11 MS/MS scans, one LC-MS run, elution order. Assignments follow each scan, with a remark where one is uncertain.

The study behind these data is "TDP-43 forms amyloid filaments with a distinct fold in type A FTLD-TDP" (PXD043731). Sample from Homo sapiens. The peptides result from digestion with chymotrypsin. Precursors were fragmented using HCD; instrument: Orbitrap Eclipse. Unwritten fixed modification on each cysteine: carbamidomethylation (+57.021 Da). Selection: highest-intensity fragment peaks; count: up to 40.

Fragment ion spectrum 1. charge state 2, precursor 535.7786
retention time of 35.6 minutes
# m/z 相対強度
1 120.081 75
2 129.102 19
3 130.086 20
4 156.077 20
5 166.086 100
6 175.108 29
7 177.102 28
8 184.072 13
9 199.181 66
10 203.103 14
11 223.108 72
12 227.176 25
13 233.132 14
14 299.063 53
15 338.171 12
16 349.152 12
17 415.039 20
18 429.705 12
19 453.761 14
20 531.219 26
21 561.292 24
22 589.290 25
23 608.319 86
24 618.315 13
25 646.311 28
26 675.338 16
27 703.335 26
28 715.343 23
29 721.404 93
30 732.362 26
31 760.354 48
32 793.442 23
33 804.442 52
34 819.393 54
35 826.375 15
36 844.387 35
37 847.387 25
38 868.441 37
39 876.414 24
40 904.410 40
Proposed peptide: LIEALSNSSH (0.80)
Measured neutral mass: 1069.543 Da
What each peak is:
ion	m/z
y1	156.077
a2	199.181
b2	227.176
y5	531.219
y7	715.343
y8-H2O	826.375
y8	844.387

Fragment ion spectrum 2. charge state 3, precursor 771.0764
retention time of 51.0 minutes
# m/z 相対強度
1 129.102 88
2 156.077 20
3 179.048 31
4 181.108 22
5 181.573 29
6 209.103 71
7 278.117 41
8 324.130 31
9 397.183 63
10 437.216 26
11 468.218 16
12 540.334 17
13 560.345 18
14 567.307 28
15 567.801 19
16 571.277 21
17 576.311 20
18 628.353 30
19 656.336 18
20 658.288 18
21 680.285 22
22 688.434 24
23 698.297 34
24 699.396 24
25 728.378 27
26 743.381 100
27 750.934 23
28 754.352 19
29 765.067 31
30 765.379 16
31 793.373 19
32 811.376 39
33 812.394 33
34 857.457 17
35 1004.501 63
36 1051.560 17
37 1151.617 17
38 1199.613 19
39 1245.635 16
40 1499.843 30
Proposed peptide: HADICTLPDTEKQIKKQTAL via the M+1 peak (0.90)
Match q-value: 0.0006
Measured neutral mass: 2310.207 Da (M+1 peak)
Residues whose order the peaks leave open: H1-A2, C5-T6, P8-I14, K16-L20
What each peak is:
ion	m/z
a2	181.108
b2	209.103
b3	324.130
b7-H2O++	397.183
b4	437.216
y5	560.345
b6-H2O	680.285
y6	688.434
b6	698.297
prec-NH3+++	765.067
b7-H2O	793.373
b7	811.376
y18++	1051.560
y13	1499.843

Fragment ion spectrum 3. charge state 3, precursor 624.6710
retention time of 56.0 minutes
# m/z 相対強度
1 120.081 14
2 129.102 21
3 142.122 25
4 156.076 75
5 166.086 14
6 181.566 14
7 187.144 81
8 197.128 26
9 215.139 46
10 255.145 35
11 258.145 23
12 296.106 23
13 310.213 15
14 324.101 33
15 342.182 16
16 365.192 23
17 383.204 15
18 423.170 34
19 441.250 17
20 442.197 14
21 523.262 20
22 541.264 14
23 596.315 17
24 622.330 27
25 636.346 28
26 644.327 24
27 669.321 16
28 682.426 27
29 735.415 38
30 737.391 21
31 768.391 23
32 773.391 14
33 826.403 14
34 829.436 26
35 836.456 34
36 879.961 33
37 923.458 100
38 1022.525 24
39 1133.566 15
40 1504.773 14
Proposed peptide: ITLTGVHQVPTENVQVH (0.99)
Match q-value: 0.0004
Measured neutral mass: 1870.991 Da
Residues whose order the peaks leave open: L3-V6, H7-Q8, T11-E12, N13-V14
What each peak is:
ion	m/z
y1	156.076
a2	187.144
b2-H2O	197.128
b2	215.139
y2	255.145
int. TGV	258.145
b3-H2O	310.213
y3-H2O	365.192
y3	383.204
int. PTENV	541.264
y5	596.315
y11++	644.327
int. PTENVQ	669.321
y7	826.403
y15++	829.436
y16++	879.961
y8	923.458
y9	1022.525
y10-NH3	1133.566

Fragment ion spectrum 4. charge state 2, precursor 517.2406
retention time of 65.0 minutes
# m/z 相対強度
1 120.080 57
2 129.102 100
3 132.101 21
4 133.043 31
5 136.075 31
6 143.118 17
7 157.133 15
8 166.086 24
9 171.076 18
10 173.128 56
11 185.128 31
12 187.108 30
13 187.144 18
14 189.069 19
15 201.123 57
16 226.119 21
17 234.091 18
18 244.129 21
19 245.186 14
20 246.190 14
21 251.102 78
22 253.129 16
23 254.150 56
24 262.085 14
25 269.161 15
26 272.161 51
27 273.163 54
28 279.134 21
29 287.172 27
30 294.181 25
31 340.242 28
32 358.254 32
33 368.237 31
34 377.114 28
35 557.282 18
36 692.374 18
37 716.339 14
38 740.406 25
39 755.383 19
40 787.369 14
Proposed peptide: no peptide assigned
Measured neutral mass: 1032.467 Da

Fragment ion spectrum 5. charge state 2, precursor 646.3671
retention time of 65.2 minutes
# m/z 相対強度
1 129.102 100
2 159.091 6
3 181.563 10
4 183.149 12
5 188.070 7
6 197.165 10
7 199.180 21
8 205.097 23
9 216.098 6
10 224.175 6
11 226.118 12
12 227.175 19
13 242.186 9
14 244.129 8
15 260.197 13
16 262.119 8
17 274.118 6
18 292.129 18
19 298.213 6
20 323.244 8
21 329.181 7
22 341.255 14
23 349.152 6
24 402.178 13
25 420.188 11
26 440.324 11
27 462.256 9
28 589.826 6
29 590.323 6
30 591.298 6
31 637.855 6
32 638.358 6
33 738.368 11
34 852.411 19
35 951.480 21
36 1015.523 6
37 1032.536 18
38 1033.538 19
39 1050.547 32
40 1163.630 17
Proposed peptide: KLVVNFESDKL (0.99)
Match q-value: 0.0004
Measured neutral mass: 1290.720 Da
Residues whose order the peaks leave open: S8-D9, K10-L11
What each peak is:
ion	m/z
b2-H2O	224.175
b2	242.186
int. DK	244.129
y2	260.197
int. NF	262.119
b3-H2O	323.244
b3	341.255
b4	440.324
y4	462.256
y5	591.298
prec-NH3++	637.855
prec-NH3++ isotope	638.358
y6	738.368
y7	852.411
y8	951.480
b9	1032.536
b9 isotope	1033.538
y9	1050.547
y10	1163.630

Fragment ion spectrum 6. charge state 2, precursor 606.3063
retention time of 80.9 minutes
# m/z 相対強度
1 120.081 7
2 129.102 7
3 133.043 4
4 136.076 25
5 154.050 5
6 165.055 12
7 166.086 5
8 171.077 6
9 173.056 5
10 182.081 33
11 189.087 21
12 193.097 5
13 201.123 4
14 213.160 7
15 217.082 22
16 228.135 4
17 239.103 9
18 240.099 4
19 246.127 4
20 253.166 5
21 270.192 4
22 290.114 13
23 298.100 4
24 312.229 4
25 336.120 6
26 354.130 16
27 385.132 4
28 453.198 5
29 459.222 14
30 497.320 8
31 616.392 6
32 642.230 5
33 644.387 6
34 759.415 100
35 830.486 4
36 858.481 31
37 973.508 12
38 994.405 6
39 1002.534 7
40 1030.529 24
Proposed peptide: IRINFDVN(+0.98)GY (0.99)
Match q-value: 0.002
Measured neutral mass: 1210.598 Da
Residues whose order the peaks leave open: I1-R2, I3-N4
What each peak is:
ion	m/z
F immonium	120.081
Y immonium	136.076
int. N(+0.98)G	173.056
y1	182.081
int. IN	228.135
y2	239.103
b2-NH3	253.166
b2	270.192
y3-H2O	336.120
y3	354.130
y4	453.198
b4	497.320
a5	616.392
b5	644.387
b6	759.415
a7	830.486
b7	858.481
b8	973.508
a9	1002.534
b9	1030.529

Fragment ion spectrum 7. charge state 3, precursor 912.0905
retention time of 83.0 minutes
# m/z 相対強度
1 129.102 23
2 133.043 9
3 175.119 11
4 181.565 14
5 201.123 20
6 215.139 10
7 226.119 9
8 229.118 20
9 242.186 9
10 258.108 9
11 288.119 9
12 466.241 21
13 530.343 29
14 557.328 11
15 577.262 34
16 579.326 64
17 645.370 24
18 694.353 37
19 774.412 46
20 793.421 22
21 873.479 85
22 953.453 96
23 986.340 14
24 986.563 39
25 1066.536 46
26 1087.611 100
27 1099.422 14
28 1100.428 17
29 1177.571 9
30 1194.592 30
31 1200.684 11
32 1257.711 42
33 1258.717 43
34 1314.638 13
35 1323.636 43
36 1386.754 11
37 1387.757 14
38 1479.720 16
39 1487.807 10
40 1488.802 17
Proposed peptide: KNMQDM(+15.99)VEDYRNKYEDEINKR (0.60); KNM(+15.99)QDMVEDYRNKYEDEINKR (0.30)
Measured neutral mass: 2733.250 Da
What each peak is (top candidate):
ion	m/z
y1	175.119
b2-NH3	226.119
y4	530.343
y6	774.412
y8	1066.536
y9-NH3	1177.571
y9	1194.592

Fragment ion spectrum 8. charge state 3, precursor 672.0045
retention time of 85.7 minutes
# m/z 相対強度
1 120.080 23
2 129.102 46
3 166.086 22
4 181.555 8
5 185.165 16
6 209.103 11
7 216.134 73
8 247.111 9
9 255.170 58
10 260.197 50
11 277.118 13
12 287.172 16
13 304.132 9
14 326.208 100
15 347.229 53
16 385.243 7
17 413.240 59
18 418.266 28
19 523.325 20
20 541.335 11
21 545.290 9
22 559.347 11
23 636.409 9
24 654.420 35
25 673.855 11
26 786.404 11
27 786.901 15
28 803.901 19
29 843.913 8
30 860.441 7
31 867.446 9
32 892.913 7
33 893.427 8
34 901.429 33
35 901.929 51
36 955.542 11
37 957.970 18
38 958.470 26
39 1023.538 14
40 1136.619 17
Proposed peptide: KLAQVEPGEHVTGMELEF (0.90)
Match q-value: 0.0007
Measured neutral mass: 2012.992 Da
Residues whose order the peaks leave open: K1-H10, V11-G13, M14-E15
What each peak is:
ion	m/z
F immonium	120.080
y1	166.086
y2-H2O	277.118
b5-NH3	523.325
b10++	545.290
b13++	673.855
b15++	803.901
b16++	860.441

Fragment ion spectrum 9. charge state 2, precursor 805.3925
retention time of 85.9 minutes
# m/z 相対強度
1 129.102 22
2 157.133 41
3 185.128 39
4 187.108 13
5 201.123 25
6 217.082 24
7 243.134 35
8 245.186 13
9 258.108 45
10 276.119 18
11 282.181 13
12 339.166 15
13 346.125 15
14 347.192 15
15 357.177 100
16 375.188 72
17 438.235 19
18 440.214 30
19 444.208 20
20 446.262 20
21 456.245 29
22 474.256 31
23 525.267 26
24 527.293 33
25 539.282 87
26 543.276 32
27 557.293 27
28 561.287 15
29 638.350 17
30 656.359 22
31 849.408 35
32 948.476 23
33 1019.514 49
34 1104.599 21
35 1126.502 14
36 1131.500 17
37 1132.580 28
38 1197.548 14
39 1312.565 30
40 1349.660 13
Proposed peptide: ALIDACLEEDGKLY (0.60); ALIDACIEEDGKLY (0.25)
Measured neutral mass: 1608.770 Da
What each peak is (top candidate):
ion	m/z
a2	157.133
b2	185.128
y8-H2O	948.476
y9	1126.502
y10	1197.548
y11	1312.565

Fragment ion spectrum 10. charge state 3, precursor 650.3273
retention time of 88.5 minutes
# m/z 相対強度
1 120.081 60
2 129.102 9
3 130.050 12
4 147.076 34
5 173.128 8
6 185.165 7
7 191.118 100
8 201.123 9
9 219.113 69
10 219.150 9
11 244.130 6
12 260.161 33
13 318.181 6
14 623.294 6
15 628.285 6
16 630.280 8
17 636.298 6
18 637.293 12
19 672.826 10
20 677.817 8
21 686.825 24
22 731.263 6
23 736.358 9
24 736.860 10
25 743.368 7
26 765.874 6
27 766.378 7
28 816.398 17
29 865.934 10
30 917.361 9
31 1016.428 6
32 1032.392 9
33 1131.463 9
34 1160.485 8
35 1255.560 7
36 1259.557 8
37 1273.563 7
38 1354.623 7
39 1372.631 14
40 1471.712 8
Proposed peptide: AFVTFDDHDSVDKIVIQ (0.90)
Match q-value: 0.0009
Measured neutral mass: 1947.960 Da
Residues whose order the peaks leave open: A1-F2, F5-V15
What each peak is:
ion	m/z
F immonium	120.081
y1-NH3	130.050
y1	147.076
int. VT-CO	173.128
a2	191.118
int. VT	201.123
b2	219.113
int. DK	244.130
y2	260.161
b3	318.181
y13++	765.874
y13++ isotope	766.378
y14++	816.398
y15++	865.934

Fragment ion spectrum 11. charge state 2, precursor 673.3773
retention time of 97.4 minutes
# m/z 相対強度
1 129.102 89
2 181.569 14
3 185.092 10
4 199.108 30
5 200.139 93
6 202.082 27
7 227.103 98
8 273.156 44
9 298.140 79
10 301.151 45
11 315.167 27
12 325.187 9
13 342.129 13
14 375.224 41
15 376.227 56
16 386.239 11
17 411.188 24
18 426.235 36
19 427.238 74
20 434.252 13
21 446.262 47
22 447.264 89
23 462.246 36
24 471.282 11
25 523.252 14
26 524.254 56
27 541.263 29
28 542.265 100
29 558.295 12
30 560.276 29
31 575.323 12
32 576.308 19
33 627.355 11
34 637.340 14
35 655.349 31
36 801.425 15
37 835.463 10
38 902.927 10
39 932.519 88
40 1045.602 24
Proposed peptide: SGGVLPNIHPELL (0.90)
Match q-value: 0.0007
Measured neutral mass: 1344.740 Da
Residues whose order the peaks leave open: S1-G3, N7-H9, P10-L13
What each peak is:
ion	m/z
b3	202.082
a4	273.156
b4	301.151
y4	471.282
y7	835.463
y8	932.519
y9	1045.602